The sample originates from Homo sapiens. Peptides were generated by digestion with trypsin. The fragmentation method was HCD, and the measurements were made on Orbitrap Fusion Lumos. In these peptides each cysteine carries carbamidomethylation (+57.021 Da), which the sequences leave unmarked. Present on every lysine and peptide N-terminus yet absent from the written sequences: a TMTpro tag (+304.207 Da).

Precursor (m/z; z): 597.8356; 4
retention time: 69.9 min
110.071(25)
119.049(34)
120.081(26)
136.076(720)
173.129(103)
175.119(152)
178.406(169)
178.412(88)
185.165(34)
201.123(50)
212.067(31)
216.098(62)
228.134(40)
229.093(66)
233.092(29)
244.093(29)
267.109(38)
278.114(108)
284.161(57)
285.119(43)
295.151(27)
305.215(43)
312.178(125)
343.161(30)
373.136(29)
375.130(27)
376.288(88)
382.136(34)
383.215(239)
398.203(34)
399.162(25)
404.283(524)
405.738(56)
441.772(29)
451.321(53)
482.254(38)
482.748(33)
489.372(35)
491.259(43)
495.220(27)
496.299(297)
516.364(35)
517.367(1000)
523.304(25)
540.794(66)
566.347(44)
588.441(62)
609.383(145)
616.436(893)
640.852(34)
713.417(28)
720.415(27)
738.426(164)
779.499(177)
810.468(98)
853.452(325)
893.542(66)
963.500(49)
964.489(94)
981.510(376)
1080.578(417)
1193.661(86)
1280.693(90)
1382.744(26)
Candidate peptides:
1) VLVYNNTSIVQDEILAHR (0.99)
Molecular formula: C100[13C]7H175N27[15N]2O32; Calculated monoisotopic mass: 2387.3133 Da; Mass error: -0.0 ppm; Explained intensity: 86%; Cleavages seen: 16 of 17; Source protein: DNA-directed RNA polymerases I and III subunit RPAC1 (POLR1C, O15160); Position in protein: 92-109; Species: Homo sapiens; Neutral mass: 2387.313 Da; Residues whose order the peaks leave open: N6-T7
Fragment assignments:
mz,ion
175.119,y1
312.178,y2
383.215,y3
496.299,y4
609.383,y5
738.426,y6
853.452,y7
981.510,y8
491.259,y8++
1080.578,y9
540.794,y9++
1193.661,y10
1280.693,y11
640.852,y11++
404.283,b1
517.367,b2
616.436,b3
779.499,b4
893.542,b5
295.151,y2-NH3
720.415,y6-H2O
963.500,y8-H2O
964.489,y8-NH3
482.254,y8-H2O++
482.748,y8-NH3++
376.288,a1
489.372,a2
588.441,a3
173.129,internal SI-CO
201.123,internal SI
216.098,internal NT
228.134,internal VQ
229.093,internal NN
244.093,internal QD
278.114,internal YN
343.161,internal VQD
373.136,internal QDE
110.071,Imm-H
136.076,Imm-Y
305.215,intact tag